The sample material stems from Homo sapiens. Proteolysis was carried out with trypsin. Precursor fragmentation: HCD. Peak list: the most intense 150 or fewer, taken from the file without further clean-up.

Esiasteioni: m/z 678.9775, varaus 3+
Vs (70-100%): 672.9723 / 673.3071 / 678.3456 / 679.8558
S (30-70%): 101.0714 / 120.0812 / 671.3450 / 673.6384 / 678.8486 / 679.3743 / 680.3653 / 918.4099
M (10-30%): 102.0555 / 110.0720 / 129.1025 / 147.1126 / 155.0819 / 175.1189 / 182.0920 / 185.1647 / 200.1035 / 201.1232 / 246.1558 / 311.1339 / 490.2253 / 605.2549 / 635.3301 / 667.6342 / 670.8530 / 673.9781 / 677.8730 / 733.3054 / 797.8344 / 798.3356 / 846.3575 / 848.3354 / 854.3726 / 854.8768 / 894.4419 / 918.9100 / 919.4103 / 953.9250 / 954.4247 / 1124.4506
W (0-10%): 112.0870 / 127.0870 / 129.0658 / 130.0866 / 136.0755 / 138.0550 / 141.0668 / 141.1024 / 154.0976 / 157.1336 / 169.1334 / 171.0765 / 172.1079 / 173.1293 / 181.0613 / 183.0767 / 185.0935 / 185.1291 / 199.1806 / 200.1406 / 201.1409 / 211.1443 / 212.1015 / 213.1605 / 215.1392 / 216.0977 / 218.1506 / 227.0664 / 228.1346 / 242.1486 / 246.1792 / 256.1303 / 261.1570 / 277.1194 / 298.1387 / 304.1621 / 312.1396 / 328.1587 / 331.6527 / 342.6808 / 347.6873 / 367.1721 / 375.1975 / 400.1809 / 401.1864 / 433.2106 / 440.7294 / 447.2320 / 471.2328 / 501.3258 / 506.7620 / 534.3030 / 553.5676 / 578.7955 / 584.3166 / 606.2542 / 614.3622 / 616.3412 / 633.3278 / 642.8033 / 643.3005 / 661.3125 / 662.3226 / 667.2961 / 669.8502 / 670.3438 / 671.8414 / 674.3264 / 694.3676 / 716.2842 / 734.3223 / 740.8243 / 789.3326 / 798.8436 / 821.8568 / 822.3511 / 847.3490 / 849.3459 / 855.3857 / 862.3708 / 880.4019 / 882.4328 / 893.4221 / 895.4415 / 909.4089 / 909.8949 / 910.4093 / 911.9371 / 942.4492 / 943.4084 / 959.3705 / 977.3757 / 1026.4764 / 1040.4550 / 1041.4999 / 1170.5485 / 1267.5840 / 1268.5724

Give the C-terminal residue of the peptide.
Arginine (R)

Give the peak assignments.
a1 = 101.0714, imm(E) = 102.0555, imm(R-NH3) = 112.0870, imm(F) = 120.0812, a2 = 172.1079, y1 = 175.1189, b2-H2O = 182.0920, b2-NH3 = 183.0767, b2 = 200.1035, internal LN-CO = 200.1406, internal LN = 228.1346, internal QL = 242.1486, y2 = 246.1558, internal EF = 277.1194, b3-NH3 = 311.1339, b3-NH3 13C = 312.1396, b3 = 328.1587, b6-NH3^2 = 347.6873, y3 = 375.1975, b8-H2O^2 = 447.2320, internal NRAE = 471.2328, y4 = 490.2253, y5 = 605.2549, y5 13C = 606.2542, b11-H2O^2 = 642.8033, b11-H2O^2 13C = 643.3005, p-H2O^3 = 672.9723, p-H2O^3 13C = 673.3071, p-H2O^3 13C2 = 673.6384, p-H2O^3 13C3 = 673.9781, b6-NH3 = 694.3676, y6-NH3 = 716.2842, y6 = 733.3054, y12^2 = 740.8243, y13-NH3^2 = 789.3326, y13^2 = 797.8344, y13^2 13C = 798.3356, y13^2 13C2 = 798.8436, b14-H2O^2 = 821.8568, b14-NH3^2 = 822.3511, y7 = 848.3354, y7 13C = 849.3459, y14^2 = 854.3726, y14^2 13C = 854.8768, y14^2 13C2 = 855.3857, b8-NH3 = 894.4419, b8-NH3 13C = 895.4415, y15-H2O^2 = 909.4089, y15-NH3^2 = 909.8949, y15^2 = 918.4099, y15^2 13C = 918.9100, y15^2 13C2 = 919.4103, y16^2 = 953.9250, y16^2 13C = 954.4247, y8-H2O = 959.3705, y8 = 977.3757, b9-NH3 = 1041.4999, y9 = 1124.4506, b10-NH3 = 1170.5485

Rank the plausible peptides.
- QAQLNRAEFEDQDDEAR | 99%

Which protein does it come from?
Ribosome biogenesis protein BMS1 homolog (BMS1, Q14692), residues 858 to 874.

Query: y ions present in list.
y1, y2, y3, y4, y5, y6, y7, y8, y9, y12, y13, y14, y15 and y16.

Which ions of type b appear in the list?
b2 and b3.

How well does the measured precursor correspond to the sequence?
That is an error of +3.3 ppm, since the calculated m/z is 678.9752.